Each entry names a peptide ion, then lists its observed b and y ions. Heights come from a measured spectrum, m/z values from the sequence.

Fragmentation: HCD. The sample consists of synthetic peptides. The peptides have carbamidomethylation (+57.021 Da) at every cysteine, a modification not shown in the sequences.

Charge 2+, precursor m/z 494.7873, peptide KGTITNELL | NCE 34
132.102 70 y1
245.186 18 y2
251.155 1 b5(2+)
287.171 3 b3
372.698 9 b7(2+)
400.255 15 b4
429.240 3 b8(2+)
501.303 8 b5
615.346 25 b6
744.389 100 b7
857.473 23 b8
860.472 19 y8

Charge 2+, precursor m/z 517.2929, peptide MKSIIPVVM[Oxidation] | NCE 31
166.053 91 y1
260.143 10 b2
265.122 78 y2
335.701 4 b6(2+)
347.175 4 b3
364.190 2 y3
385.236 2 b7(2+)
460.259 12 b4
461.243 100 y4
573.343 30 b5
670.396 4 b6
769.464 24 b7
868.532 19 b8
902.538 2 y8

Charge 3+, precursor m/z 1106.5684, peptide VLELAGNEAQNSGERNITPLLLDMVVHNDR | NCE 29
175.119 44 y1
213.160 81 b2
290.146 6 y2
342.202 100 b3
404.189 16 y3
435.716 6 y7(2+)
455.286 28 b4
526.324 19 b5
541.248 31 y4
606.314 6 y10(2+)
640.316 34 y5
697.388 6 b7
711.382 50 y12(2+)
739.385 19 y6
761.906 16 y13(2+)
826.430 16 b8
841.908 9 b16(2+)
870.425 44 y7
897.468 6 b9
898.450 12 b17(2+)
948.974 9 b18(2+)
953.520 9 y16(2+)
985.452 47 y8
1025.526 9 b10
1046.552 12 y18(2+)
1098.536 50 y9
1139.569 9 b11
1147.089 12 y20(2+)
1211.119 12 y21(2+)
1211.620 47 y10
1226.601 6 b12
1246.637 31 y22(2+)
1311.159 12 y23(2+)
1368.180 16 y24(2+)
1396.691 75 y25(2+)
1421.757 66 y12
1432.209 28 y26(2+)
1488.751 9 y27(2+)
1522.805 22 y13
1553.273 16 y28(2+)
1896.941 9 b18

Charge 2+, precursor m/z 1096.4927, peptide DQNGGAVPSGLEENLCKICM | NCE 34
150.058 8 y1
244.093 100 b2
310.089 89 y2
358.136 32 b3
415.157 52 b4
423.173 14 y3
472.179 22 b5
543.216 100 b6
551.268 68 y4
642.284 42 b7
711.299 68 y5
727.328 60 y12(2+)
775.854 28 y13(2+)
824.383 32 y6
938.426 38 y7
1067.468 18 y8
1196.511 15 y9
1366.616 12 y11
1550.701 69 y13

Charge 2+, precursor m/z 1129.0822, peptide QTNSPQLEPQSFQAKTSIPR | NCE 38
175.119 8 y1
230.114 7 b2
272.172 23 y2
344.156 2 b3
385.256 5 y3
431.188 6 b4
472.288 10 y4
528.241 2 b5
573.336 14 y5
656.300 2 b6
680.373 12 y12(2+)
701.430 11 y6
772.468 9 y7
900.526 8 y8
913.992 2 y16(2+)
1047.595 11 y9
1134.627 14 y10
1262.685 3 y11
1359.738 100 y12
1488.781 15 y13
1601.865 7 y14

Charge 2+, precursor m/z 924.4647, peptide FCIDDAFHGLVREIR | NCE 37
175.119 46 y1
288.203 66 y2
308.106 38 b2
417.246 9 y3
421.190 1 b3
490.293 9 y8(2+)
536.217 1 b4
563.828 9 y9(2+)
573.347 3 y4
599.346 100 y10(2+)
651.244 4 b5
656.860 55 y11(2+)
672.415 2 y5
714.373 5 y12(2+)
722.281 2 b6
770.915 4 y13(2+)
842.521 10 y7
850.930 2 y14(2+)
979.580 5 y8
1006.409 2 b8
1063.430 2 b9
1176.514 2 b10
1197.685 2 y10
1427.739 2 y12
1431.684 1 b12
1560.726 4 b13

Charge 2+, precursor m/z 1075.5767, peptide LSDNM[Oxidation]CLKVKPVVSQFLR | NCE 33
175.119 12 y1
201.123 2 b2
288.203 3 y2
316.150 2 b3
430.193 4 b4
435.271 3 y3
563.330 3 y4
577.229 6 b5
650.362 12 y5
650.909 2 y11(2+)
707.451 2 y12(2+)
737.259 2 b6
749.430 7 y6
787.466 6 y13(2+)
848.499 2 y7
850.343 4 b7
860.984 2 y14(2+)
918.005 6 y15(2+)
945.552 100 y8
975.519 3 y16(2+)
1073.647 65 y9
1077.507 7 b9
1172.715 44 y10
1205.602 3 b10
1300.810 33 y11
1413.894 10 y12
1573.925 7 y13

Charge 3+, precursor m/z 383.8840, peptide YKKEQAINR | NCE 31
175.119 22 y1
289.162 70 y2
292.166 12 b2
402.246 64 y3
429.743 56 y7(2+)
473.283 62 y4
493.791 100 y8(2+)
601.342 35 y5
730.384 55 y6
858.479 21 y7

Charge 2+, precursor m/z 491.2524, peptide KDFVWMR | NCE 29
175.119 13 y1
244.129 10 b2
306.159 6 y2
391.198 5 b3
492.239 29 y3
591.307 21 y4
676.345 1 b5
738.376 66 y5
807.386 3 b6
853.403 100 y6